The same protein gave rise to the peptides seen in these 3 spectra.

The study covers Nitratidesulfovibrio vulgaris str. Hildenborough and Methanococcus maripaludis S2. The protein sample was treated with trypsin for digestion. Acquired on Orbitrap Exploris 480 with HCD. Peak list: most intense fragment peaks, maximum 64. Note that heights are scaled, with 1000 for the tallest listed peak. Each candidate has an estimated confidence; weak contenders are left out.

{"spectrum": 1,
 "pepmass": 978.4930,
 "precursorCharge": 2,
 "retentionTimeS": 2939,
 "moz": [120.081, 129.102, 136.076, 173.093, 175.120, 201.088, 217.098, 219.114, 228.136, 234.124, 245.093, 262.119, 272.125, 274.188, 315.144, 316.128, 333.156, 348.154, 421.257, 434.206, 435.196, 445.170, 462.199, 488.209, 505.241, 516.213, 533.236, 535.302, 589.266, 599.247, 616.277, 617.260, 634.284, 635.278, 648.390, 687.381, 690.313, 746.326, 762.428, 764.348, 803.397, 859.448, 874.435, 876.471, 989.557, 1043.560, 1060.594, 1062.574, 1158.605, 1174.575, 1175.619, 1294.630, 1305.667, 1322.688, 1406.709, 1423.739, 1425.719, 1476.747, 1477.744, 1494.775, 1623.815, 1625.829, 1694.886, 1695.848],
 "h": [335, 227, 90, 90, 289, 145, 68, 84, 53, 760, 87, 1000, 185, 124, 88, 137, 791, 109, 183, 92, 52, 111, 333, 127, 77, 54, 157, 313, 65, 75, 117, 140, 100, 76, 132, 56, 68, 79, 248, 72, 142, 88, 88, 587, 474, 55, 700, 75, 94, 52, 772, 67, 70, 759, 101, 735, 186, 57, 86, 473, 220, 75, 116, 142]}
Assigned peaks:
- y1, 175.120
- y2, 274.188
- y3, 421.257
- y4, 535.302
- y5, 648.390
- y6, 762.428
- y7, 876.471
- y8, 989.557
- y9, 1060.594
- y10, 1175.619
- y11, 1322.688
- y12, 1423.739
- y13, 1494.775
- y14, 1623.815
- b2, 262.119
- b3, 333.156
- b4, 462.199
- b5, 533.236
- b6, 634.284
- y7-NH3, 859.448
- y9-NH3, 1043.560
- y11-NH3, 1305.667
- y12-NH3, 1406.709
- y13-NH3, 1477.744
- b2-NH3, 245.093
- b3-H2O, 315.144
- b3-NH3, 316.128
- b4-NH3, 445.170
- b5-NH3, 516.213
- b6-H2O, 616.277
- b6-NH3, 617.260
- a2, 234.124
- a4, 434.206
- a5, 505.241
- int. AT, 173.093
- int. AE, 201.088
- int. FA, 219.114
- int. LN, 228.136
- int. AEA, 272.125
- int. FAE, 348.154
- immonium F, 120.081
Best candidate: NFAEATFDALNNLNFVR
Conf.: 0.99

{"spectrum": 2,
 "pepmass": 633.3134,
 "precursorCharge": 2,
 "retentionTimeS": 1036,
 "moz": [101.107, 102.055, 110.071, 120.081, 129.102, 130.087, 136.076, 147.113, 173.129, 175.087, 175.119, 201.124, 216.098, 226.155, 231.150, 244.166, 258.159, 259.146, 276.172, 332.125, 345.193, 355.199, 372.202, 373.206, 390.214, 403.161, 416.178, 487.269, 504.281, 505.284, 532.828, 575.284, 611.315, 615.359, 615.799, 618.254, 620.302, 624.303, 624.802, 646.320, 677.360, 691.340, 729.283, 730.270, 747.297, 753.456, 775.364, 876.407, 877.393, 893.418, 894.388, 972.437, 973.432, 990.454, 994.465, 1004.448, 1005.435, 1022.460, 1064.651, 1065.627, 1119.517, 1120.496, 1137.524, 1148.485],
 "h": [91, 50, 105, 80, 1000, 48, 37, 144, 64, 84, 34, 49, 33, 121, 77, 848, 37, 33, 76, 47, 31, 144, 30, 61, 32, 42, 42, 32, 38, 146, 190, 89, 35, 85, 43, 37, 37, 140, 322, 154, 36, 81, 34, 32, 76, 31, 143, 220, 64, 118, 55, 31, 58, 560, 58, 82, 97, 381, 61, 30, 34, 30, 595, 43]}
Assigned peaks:
- y1, 147.113
- y2, 244.166
- y3, 373.206
- y4, 575.284
- y5, 646.320
- y6, 775.364
- y7, 876.407
- y8, 990.454
- y9, 1137.524
- b2, 276.172
- b3, 390.214
- b5, 620.302
- b6, 691.340
- b7, 893.418
- b8, 1022.460
- b9, 1119.517
- y1-H2O, 129.102
- y1-NH3, 130.087
- y2-H2O, 226.155
- y3-H2O, 355.199
- y8-H2O, 972.437
- y8-NH3, 973.432
- y9-NH3, 1120.496
- b2-H2O, 258.159
- b2-NH3, 259.146
- b3-H2O, 372.202
- b8-H2O, 1004.448
- b8-NH3, 1005.435
- a1, 101.107
- a8, 994.465
- precursor-H2O^2+, 624.303
- precursor-NH3^2+, 624.802
- int. NT, 216.098
- int. W[+15.9949]E, 332.125
- int. EAW[+15.9949], 403.161
- int. NTEA, 416.178
- immonium E, 102.055
- immonium F, 120.081
Best candidate: KFNTEAW[+15.9949]EPK
Conf.: 0.90

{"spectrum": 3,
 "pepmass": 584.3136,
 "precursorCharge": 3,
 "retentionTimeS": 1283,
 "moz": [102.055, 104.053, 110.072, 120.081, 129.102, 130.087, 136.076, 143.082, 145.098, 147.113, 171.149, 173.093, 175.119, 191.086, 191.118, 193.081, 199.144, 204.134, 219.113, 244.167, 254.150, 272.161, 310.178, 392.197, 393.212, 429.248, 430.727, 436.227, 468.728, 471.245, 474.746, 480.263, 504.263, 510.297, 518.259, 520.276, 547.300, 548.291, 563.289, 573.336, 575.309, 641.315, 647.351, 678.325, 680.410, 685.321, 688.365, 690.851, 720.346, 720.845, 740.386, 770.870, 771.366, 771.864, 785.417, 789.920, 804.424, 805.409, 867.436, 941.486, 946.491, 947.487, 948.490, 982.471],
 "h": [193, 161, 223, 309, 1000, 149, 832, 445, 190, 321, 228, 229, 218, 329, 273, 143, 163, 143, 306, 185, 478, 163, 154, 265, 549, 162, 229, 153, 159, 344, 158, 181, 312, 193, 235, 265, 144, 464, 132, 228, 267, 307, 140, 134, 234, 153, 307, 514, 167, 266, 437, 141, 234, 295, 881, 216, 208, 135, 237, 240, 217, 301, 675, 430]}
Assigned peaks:
- y1, 147.113
- y2, 204.134
- y4, 392.197
- y6, 548.291
- y7, 647.351
- y9, 867.436
- y10, 982.471
- y13^2+, 641.315
- y14^2+, 690.851
- y15^2+, 740.386
- y16^2+, 789.920
- b2, 173.093
- b3, 272.161
- y1-H2O, 129.102
- y1-NH3, 130.087
- b3-H2O, 254.150
- a2, 145.098
- a3, 244.167
- immonium M, 104.053
- immonium Y, 136.076
Best candidate: ATVVVGNKN[+0.9840]GYVGVGMGK
Conf.: 0.98

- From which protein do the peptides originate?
  Small ribosomal subunit protein uS5 (rps5, Q6LXD3, Methanococcus maripaludis).

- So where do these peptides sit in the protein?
  KFNTEAWEPK (10-19), ATVVVGNKNGYVGVGMGK (81-98), NFAEATFDALNNLNFVR (192-208).

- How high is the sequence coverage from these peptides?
  Residue count: 45 covered of 225 total (20%).